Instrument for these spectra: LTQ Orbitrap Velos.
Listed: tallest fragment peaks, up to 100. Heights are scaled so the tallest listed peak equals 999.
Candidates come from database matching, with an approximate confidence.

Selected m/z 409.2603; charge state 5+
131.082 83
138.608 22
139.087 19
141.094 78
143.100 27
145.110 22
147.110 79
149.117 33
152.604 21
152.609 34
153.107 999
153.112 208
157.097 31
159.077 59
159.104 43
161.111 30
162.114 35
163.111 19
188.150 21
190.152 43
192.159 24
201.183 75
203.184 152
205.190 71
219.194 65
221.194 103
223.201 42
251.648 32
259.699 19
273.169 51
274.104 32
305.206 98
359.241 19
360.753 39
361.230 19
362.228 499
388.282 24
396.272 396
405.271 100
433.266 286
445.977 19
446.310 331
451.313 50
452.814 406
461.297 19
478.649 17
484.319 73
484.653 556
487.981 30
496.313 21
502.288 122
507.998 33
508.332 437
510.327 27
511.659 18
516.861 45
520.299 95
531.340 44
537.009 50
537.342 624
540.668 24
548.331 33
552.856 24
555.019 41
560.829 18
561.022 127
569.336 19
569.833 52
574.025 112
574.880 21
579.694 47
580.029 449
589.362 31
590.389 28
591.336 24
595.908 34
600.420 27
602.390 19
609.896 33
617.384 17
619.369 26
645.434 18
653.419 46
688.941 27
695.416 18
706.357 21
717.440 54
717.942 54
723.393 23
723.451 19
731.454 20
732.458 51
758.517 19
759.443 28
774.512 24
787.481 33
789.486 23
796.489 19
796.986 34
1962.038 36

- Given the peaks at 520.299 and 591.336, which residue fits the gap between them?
  The spacing comes out at 71.037. That corresponds to alanine (A), residue mass 71.037.

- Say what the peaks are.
  m/z 537.34: y9+++
m/z 484.65: y7+++
m/z 362.23: b1
m/z 508.33: y8+++
m/z 452.81: y5++
m/z 396.27: y4++
m/z 446.31: y6+++
m/z 433.27: b2
m/z 561.02: y10+++
m/z 502.29: b3-H2O
m/z 405.27: a2
m/z 305.21: tag ion
m/z 520.30: b3
m/z 131.08: internal AS-CO
m/z 159.08: internal AS
m/z 569.83: b6++
m/z 732.46: internal ADK[+304.2054]I
m/z 451.31: y1
m/z 360.75: y3++
m/z 796.99: y9-NH3++
m/z 787.48: b10-H2O++
m/z 548.33: internal DK[+304.2054]
m/z 274.10: internal SAD
m/z 590.39: y2-NH3
m/z 619.37: internal ADK[+304.2054]
m/z 591.34: b4
m/z 774.51: y4-NH3
m/z 706.36: b5
m/z 796.49: b10++
m/z 560.83: b6-H2O++

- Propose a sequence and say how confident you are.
    [+304.2054]-GASADK[+304.2054]IALRK[+304.2054] (confidence 99%)